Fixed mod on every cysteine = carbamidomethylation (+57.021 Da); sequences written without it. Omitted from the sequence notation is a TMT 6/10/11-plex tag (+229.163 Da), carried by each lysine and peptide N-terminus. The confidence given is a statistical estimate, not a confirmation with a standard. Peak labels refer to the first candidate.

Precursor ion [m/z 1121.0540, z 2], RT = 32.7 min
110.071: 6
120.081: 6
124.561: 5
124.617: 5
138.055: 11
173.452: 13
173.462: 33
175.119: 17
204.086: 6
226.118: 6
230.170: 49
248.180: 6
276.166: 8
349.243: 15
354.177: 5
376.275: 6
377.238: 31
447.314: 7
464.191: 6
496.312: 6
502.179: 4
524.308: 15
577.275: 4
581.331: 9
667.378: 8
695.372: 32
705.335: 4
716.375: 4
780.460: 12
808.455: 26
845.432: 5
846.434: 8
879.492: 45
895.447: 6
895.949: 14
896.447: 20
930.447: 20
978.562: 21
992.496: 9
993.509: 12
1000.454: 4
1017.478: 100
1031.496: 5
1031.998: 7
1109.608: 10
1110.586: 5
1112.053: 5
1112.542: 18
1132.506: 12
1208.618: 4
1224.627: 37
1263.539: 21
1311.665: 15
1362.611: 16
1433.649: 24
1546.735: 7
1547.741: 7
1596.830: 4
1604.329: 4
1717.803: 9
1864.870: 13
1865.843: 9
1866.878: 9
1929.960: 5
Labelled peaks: 175.119 y1 +R, 464.191 y3 +CE, 577.275 y4 +I, 705.335 y5 +Q, 930.447 y7 +PQ, 1017.478 y8 +S, 1132.506 y9 +D, 1263.539 y10 +M, 1362.611 y11 +V, 1433.649 y12 +A, 1546.735 y13 +L, 1717.803 y15 +GN, 1864.870 y16 +F, 377.238 b1 +F, 524.308 b2 +F, 581.331 b3 +G, 695.372 b4 +N, 808.455 b5 +L, 879.492 b6 +A, 978.562 b7 +V, 1109.608 b8 +M, 1224.627 b9 +D, 1311.665 b10 +S, 1000.454 y8-NH3, 349.243 a1, 496.312 a2, 667.378 a4, 780.460 a5, 1112.053 p-H2O^2, 1112.542 p-NH3^2, 226.118 PQ internal, 354.177 PQQ internal, 120.081 Imm-F, 230.170 tag ion, 1547.741 y13 isotope
Top candidate: FFGNLAVMDSPQQICER
P(correct): 99%
Molecular formula: C95[13C]4H154N25[15N]O29S2; Theoretical neutral mass: 2240.0921 Da; Precursor error: +0.6 ppm; Explained intensity: 73%; Protein: 26S proteasome non-ATPase regulatory subunit 5 (PSMD5, Q16401); Species: Homo sapiens; Order not fixed by the main ion series: P11-Q12, C15-E16

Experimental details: In terms of species, the sample is from Homo sapiens. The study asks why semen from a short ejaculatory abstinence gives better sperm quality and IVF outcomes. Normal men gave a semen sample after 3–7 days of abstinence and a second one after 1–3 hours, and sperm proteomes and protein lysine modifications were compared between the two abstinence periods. Digestion: trypsin. Peptides were fragmented with HCD and the spectra were recorded on Orbitrap Fusion.